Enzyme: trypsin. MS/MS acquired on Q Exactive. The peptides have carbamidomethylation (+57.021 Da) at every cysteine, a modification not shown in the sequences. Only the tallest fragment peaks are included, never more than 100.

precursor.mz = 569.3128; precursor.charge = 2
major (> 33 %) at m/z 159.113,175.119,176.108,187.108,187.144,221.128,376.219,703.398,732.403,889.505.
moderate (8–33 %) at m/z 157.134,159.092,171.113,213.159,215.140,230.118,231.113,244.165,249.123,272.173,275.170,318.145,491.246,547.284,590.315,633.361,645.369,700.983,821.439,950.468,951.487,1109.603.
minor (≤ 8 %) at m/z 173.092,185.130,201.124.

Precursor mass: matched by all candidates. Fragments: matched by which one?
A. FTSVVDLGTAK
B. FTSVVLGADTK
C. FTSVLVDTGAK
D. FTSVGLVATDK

C fits best. Looking at matched b and y ions, we get 4 for A, 4 for B, 7 for C and 3 for D.

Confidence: very strong
Peak identities:
ion	m/z
y2-NH3	201.124
a2	221.128
b2-H2O	231.113
b2	249.123
y3	275.170
b3-H2O	318.145
y4	376.219
y5	491.246
y6	590.315
y7	703.398
y9	889.505